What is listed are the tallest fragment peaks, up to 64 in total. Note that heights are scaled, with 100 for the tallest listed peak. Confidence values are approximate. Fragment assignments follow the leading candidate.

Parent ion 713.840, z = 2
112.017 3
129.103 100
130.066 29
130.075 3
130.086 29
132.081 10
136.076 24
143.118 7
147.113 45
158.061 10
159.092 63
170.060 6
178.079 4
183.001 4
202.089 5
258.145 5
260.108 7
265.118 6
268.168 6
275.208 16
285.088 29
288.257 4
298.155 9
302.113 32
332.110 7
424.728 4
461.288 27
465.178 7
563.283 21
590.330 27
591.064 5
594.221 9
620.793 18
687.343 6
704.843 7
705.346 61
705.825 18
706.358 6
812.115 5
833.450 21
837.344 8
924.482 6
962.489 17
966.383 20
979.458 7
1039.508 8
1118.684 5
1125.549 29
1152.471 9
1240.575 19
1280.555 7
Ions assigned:
147.113  y1
275.208  y2
461.288  y3
590.330  y4
705.346  y5
833.450  y6
962.489  y7
1125.549  y8
563.283  y8^2+
1240.575  y9
620.793  y9^2+
302.113  b2
465.178  b3
594.221  b4
837.344  b6
966.383  b7
1152.471  b8
1280.555  b9
129.103  y1-18
130.086  y1-17
687.343  y5-18
704.843  prec-18^2+
258.145  int(EK)
136.076  Y immonium
159.092  W immonium
Possible peptides:
1. WDYEKN[+0.9840]EWKK: 99%
Formula: C67H91N15O20
Protein match: Cytochrome c oxidase subunit 4 isoform 1, mitochondrial (COX4I1, P13073)
Residues: 160-169
Taxon: Homo sapiens
Neutral mass: 1425.665 Da
Order not shown by the fragments: none

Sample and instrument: The sample derives from Homo sapiens. Experimental condition: material: cell line. Digested with trypsin. Peptides were fragmented with HCD.